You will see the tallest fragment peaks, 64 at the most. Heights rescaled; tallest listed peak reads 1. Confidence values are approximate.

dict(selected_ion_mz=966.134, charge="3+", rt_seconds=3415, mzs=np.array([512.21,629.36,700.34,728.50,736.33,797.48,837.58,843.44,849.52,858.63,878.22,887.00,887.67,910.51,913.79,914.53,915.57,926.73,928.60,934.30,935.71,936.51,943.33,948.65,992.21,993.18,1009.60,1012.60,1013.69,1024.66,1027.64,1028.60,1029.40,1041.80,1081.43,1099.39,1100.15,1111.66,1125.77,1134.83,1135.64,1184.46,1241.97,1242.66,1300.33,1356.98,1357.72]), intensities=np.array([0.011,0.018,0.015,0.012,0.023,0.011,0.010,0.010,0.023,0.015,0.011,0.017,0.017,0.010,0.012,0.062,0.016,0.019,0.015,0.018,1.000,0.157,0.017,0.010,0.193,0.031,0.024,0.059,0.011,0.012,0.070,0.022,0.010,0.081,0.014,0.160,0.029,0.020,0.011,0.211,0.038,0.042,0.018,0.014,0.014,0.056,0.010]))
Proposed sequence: LADDDVADVLPPEHGQLVYLSEDETR
Conf.: almost certain, 99%
Monoisotopic mass: 2895.3774 Da
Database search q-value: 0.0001
Protein match: RESC1/2 CYTH-like domain-containing protein (Tb07.22O10.680, Q57XL7)
Observed mass: 2895.380 Da
Order not shown by the fragments: L1-A2, P11-L17, S21-R26
Labelled peaks: 736.33 [y6], 849.52 [y7], 1012.60 [y8], 1111.66 [y9], 935.71 [y16^2], 992.21 [y17^2], 1041.80 [y18^2], 1099.39 [y19^2], 1134.83 [y20^2], 1184.46 [y21^2], 1356.98 [y24^2], 914.53 [b9], 1027.64 [b10], 1009.60 [b10-H2O], 915.57 [b9 13C], 1013.69 [y8 13C], 1028.60 [b10 13C]

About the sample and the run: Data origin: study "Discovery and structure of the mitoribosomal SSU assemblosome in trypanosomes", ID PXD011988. The sample analysed here came from Trypanosoma brucei brucei TREU927. Sample details: strain: TREU927; material: affinity-purified mitoribosomal small subunit assembly intermediate. Proteins were digested with trypsin. Which instrument? LTQ Orbitrap Elite. Low-resolution MS/MS; allow 0.5 m/z on fragment masses.